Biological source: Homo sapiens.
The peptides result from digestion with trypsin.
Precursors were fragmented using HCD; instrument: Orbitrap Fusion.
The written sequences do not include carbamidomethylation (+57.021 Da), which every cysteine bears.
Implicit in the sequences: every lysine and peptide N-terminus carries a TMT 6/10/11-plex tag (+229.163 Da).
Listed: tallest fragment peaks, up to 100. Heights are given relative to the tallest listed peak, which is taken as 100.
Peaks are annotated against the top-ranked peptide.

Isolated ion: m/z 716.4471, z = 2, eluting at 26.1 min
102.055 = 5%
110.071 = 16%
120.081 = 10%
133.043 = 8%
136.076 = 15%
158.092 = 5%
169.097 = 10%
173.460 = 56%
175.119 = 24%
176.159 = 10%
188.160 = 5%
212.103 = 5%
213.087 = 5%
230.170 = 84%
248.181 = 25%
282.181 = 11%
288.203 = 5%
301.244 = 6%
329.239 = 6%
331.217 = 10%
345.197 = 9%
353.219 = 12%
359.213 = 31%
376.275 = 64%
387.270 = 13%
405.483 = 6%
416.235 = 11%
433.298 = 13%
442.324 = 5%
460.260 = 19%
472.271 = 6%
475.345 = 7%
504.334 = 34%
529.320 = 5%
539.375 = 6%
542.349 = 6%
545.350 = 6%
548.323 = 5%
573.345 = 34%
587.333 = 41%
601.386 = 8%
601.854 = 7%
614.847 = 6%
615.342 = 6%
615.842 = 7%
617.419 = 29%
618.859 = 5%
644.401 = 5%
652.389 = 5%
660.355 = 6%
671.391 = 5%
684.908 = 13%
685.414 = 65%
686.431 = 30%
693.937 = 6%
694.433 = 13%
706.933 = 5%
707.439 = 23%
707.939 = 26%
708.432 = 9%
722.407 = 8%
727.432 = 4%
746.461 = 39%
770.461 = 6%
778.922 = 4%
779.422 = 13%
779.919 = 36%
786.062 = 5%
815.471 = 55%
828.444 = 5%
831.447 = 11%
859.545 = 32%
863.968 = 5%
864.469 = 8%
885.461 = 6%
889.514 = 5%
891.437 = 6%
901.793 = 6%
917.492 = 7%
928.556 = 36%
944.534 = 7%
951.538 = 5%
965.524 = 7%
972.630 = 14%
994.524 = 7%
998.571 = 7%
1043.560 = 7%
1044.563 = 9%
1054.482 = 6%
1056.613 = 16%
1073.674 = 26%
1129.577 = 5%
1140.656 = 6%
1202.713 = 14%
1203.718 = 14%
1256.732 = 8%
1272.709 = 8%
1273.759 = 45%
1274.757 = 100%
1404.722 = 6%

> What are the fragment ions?
376.275,y1 +K
504.334,y2 +Q
617.419,y3 +I
746.461,y4 +E
859.545,y5 +L
972.630,y6 +L
1073.674,y7 +T
359.213,b1 +E
460.260,b2 +T
573.345,b3 +L
686.431,b4 +L
815.471,b5 +E
928.556,b6 +I
1056.613,b7 +Q
331.217,a1
545.350,a3
707.439,parent-H2O++
102.055,imm. E
230.170,intact tag
707.939,parent-H2O++ M+1

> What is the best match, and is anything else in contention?
1. ETLLEIQK (confidence 0.99)

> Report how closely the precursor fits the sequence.
Using the theoretical m/z of 716.4448, one obtains an error of +3.2 ppm.

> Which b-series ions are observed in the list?
b1, b2, b3, b4, b5, b6 and b7.